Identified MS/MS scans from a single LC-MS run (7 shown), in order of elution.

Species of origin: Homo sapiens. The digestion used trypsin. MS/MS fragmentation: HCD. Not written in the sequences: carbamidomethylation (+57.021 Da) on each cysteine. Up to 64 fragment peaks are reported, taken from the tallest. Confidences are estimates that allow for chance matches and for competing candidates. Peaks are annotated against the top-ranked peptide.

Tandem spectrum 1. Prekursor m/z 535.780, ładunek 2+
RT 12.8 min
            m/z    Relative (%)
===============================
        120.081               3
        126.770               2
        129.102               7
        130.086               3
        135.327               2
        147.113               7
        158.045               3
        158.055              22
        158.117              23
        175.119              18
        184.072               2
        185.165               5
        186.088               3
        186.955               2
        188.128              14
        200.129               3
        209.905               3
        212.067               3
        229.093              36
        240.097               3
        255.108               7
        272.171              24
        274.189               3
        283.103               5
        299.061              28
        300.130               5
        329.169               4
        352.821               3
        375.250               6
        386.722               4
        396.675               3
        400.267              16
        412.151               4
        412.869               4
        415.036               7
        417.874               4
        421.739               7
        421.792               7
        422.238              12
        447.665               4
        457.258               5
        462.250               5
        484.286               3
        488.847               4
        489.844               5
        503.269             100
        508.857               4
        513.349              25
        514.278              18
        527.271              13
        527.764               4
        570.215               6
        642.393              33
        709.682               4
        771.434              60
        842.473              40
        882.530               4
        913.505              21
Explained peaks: 175.119 y1 +R; 272.171 y2 +P; 400.267 y3 +K; 513.349 y4 +L; 642.393 y5 +E; 771.434 y6 +E; 842.473 y7 +A; 421.739 y7²⁺; 913.505 y8 +A; 457.258 y8²⁺; 158.055 b1 +[Carbamyl]-N; 229.093 b2 +A; 300.130 b3 +A; 212.067 b2-NH3; 283.103 b3-NH3; 412.151 b4-NH3; 527.271 precursor-NH3²⁺
Candidate: [Carbamyl]-NAAEELKPR
Assignment confidence: good, 90%

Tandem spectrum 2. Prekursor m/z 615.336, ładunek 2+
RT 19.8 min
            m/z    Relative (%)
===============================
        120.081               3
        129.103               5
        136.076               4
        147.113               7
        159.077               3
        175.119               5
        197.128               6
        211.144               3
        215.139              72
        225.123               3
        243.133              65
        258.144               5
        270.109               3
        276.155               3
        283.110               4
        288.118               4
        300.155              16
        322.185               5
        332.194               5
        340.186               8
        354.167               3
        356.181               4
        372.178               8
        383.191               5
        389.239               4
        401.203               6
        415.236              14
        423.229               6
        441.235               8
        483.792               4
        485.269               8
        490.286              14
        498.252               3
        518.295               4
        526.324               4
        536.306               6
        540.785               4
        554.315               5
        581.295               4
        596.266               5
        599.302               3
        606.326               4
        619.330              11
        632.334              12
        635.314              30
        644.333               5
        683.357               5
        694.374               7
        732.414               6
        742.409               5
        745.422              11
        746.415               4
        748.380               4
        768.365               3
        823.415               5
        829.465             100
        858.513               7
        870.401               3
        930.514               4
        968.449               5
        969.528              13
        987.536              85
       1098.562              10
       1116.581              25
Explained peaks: 147.113 y1 +K; 276.155 y2 +Q[Deamidated]; 389.239 y3 +I; 490.286 y4 +T; 619.330 y5 +E; 732.414 y6 +L; 829.465 y7 +P; 415.236 y7²⁺; 930.514 y8 +T; 987.536 y9 +G; 1116.581 y10 +E; 243.133 b2 +IE; 300.155 b3 +G; 401.203 b4 +T; 498.252 b5 +P; 129.103 y1-H2O; 258.144 y2-H2O; 969.528 y9-H2O; 485.269 y9-H2O²⁺; 1098.562 y10-H2O; 225.123 b2-H2O; 383.191 b4-H2O; 823.415 b8-H2O; 215.139 a2; 606.326 precursor-H2O²⁺; 159.077 internal-GT; 211.144 internal-PL; 270.109 internal-EGT-H2O; 288.118 internal-EGT; 340.186 internal-PLE; 441.235 internal-TPLE; 554.315 internal-PLETI; 683.357 internal-PLETIQ[Deamidated]
Candidate: IEGTPLETIQ[Deamidated]K
Assignment confidence: firm, 99%

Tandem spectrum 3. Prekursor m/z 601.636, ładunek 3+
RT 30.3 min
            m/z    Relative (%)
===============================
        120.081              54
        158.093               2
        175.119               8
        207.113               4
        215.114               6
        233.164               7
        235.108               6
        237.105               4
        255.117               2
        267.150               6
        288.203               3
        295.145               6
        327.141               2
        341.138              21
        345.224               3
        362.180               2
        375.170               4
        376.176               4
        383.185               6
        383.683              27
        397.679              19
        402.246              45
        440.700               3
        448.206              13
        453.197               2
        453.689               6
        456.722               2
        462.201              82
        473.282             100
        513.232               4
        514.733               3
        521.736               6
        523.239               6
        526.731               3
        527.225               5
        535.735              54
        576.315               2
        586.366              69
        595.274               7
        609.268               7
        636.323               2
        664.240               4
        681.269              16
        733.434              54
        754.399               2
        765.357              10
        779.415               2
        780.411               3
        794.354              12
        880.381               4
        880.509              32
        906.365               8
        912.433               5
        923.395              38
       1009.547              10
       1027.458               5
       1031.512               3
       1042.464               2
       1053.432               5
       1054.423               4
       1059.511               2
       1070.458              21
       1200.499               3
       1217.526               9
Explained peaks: 175.119 y1 +R; 345.224 y3 +IG; 402.246 y4 +G; 473.282 y5 +A; 586.366 y6 +L; 733.434 y7 +F; 880.509 y8 +F; 1009.547 y9 +E; 754.399 y13²⁺; 681.269 b5; 341.138 b5²⁺; 794.354 b6 +L; 397.679 b6²⁺; 923.395 b7 +E; 462.201 b7²⁺; 1070.458 b8 +F; 535.735 b8²⁺; 1217.526 b9 +F; 609.268 b9²⁺; 158.093 y1-NH3; 215.114 y2-NH3; 664.240 b5-NH3; 906.365 b7-NH3; 453.197 b7-H2O²⁺; 453.689 b7-NH3²⁺; 1053.432 b8-NH3; 526.731 b8-H2O²⁺; 527.225 b8-NH3²⁺; 1200.499 b9-NH3; 1042.464 a8; 267.150 internal-FF-CO; 295.145 internal-FF; 523.239 internal-HRDN; 120.081 imm. F
Candidate: [Carbamyl]-DHRDNLEFFLAGIGR
Assignment confidence: firm, 99%

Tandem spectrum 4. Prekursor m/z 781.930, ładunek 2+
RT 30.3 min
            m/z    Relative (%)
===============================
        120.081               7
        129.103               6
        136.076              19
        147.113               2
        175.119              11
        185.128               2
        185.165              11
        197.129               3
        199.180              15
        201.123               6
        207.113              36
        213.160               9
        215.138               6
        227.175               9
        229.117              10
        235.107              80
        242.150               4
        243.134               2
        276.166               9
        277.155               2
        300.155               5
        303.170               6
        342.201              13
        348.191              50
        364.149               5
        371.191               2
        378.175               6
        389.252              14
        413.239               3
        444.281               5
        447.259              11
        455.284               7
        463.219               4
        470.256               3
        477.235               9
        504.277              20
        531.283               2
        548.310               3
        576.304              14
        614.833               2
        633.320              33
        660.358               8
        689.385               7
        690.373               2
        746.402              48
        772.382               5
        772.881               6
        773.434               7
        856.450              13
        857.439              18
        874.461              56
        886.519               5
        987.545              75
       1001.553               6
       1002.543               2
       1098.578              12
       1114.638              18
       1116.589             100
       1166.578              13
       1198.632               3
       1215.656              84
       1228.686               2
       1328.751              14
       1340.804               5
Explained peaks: 175.119 y1 +R; 276.166 y2 +T; 389.252 y3 +L; 504.277 y4 +D; 633.320 y5 +E; 746.402 y6 +I; 874.461 y7 +Q; 987.545 y8 +L; 1116.589 y9 +Q[Deamidated]; 1215.656 y10 +V; 1328.751 y11 +I; 235.107 b2 +AY; 348.191 b3 +I; 447.259 b4 +V; 576.304 b5 +Q[Deamidated]; 689.385 b6 +L; 856.450 y7-H2O; 857.439 y7-NH3; 1098.578 y9-H2O; 1198.632 y10-NH3; 207.113 a2; 548.310 a5; 185.165 internal-IV-CO; 197.129 internal-LT-H2O; 201.123 internal-VQ[Deamidated]-CO; 213.160 internal-IV; 215.138 internal-LT; 229.117 internal-VQ[Deamidated]; 242.150 internal-LQ; 243.134 internal-Q[Deamidated]L; 277.155 internal-YI; 342.201 internal-IVQ[Deamidated]; 371.191 internal-Q[Deamidated]LQ; 455.284 internal-IVQ[Deamidated]L; 136.076 imm. Y
Candidate: AYIVQ[Deamidated]LQIEDLTR
Assignment confidence: firm, 99%

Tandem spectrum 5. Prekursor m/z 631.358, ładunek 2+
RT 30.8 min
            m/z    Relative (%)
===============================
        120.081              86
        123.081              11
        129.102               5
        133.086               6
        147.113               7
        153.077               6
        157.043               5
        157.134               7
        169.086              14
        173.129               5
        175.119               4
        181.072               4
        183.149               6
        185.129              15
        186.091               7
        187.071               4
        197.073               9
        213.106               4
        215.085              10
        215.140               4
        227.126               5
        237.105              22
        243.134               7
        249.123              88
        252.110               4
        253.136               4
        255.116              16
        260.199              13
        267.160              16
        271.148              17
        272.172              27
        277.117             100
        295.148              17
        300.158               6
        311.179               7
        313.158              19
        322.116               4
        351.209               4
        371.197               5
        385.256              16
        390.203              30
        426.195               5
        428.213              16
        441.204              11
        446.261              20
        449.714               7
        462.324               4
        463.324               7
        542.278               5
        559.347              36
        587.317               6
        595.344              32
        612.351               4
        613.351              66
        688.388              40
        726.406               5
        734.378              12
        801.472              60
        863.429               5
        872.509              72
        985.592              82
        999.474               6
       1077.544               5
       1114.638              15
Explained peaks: 147.113 y1 +K; 260.199 y2 +L; 446.261 y4 +GE; 559.347 y5 +L; 688.388 y6 +Q[Deamidated]; 801.472 y7 +L; 872.509 y8 +A; 985.592 y9 +L; 1114.638 y10 +E; 277.117 b2 +FE; 390.203 b3 +L; 129.102 y1-H2O; 249.123 a2; 157.134 internal-LA-CO; 185.129 internal-LA; 187.071 internal-GE; 215.140 internal-EL-CO; 243.134 internal-EL; 300.158 internal-Q[Deamidated]LG; 120.081 imm. F
Candidate: FELALQ[Deamidated]LGELK
Assignment confidence: firm, 99%

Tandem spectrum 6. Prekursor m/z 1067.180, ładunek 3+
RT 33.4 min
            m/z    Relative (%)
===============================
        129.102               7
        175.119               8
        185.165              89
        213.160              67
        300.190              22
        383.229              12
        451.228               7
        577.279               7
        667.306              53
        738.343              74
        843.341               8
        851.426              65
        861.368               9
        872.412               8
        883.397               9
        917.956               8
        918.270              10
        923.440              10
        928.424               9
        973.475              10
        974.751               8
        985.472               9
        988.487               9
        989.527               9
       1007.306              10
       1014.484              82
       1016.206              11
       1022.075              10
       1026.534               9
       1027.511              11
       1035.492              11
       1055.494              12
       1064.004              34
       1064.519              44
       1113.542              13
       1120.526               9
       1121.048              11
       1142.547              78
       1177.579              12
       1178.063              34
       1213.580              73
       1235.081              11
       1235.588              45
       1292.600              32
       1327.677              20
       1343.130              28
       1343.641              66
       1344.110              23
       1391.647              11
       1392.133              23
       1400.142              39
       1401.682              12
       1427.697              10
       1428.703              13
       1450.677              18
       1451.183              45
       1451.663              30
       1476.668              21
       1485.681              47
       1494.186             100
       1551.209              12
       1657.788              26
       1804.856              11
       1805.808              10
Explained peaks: 175.119 y1 +R; 451.228 y3 +FQ[Deamidated]; 667.306 y5 +SE; 738.343 y6 +A; 851.426 y7 +L; 1014.484 y8 +Y; 1142.547 y9 +Q; 1213.580 y10 +A; 1427.697 y12 +TL; 1657.788 y14 +TE; 1804.856 y15 +F; 1035.492 y18²⁺ +GAH; 1064.004 y19²⁺ +G; 1177.579 y21²⁺ +NI; 1235.081 y22²⁺ +D; 1292.600 y23²⁺ +D; 1343.130 y24²⁺ +T; 1400.142 y25²⁺ +N; 1450.677 y26²⁺ +T; 1494.186 y27²⁺ +S; 213.160 b2 +VL; 300.190 b3 +S; 1391.647 y25-NH3²⁺; 1485.681 y27-NH3²⁺; 383.229 b4-H2O; 1055.494 b10-H2O; 928.424 b18-H2O²⁺; 985.472 b19-NH3²⁺; 185.165 a2; 1343.641 y24²⁺ isotope; 1428.703 y12 isotope; 1451.183 y26²⁺ isotope
Candidate: VLSTNTDDNIGGAHFTETLAQYLASEFQ[Deamidated]R
Assignment confidence: firm, 99%

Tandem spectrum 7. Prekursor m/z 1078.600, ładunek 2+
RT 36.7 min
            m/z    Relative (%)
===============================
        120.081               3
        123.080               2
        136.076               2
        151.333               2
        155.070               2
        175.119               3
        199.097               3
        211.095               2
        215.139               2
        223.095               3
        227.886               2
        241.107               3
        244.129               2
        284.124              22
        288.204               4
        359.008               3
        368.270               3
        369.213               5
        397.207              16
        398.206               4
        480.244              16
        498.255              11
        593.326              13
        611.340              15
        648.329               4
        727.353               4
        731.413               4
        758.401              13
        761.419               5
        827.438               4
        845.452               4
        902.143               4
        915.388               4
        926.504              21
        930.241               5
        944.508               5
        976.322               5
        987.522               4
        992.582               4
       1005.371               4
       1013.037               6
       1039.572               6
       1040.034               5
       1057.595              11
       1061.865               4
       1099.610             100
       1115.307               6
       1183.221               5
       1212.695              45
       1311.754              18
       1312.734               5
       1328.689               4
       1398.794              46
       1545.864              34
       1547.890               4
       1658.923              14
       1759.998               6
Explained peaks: 175.119 y1 +R; 288.204 y2 +L; 1099.610 y10; 1212.695 y11 +L; 1311.754 y12 +V; 1398.794 y13 +S; 1545.864 y14 +F; 1759.998 y16 +TL; 284.124 b3 +PGE; 397.207 b4 +L; 498.255 b5 +T; 611.340 b6 +L; 758.401 b7 +F; 944.508 b9 +SV; 1057.595 b10 +L; 480.244 b5-H2O; 593.326 b6-H2O; 926.504 b9-H2O; 1039.572 b10-H2O; 369.213 a4; 215.139 internal-LT; 120.081 imm. F
Candidate: PGELTLFSVLPELSQSLGLR
Assignment confidence: firm, 99%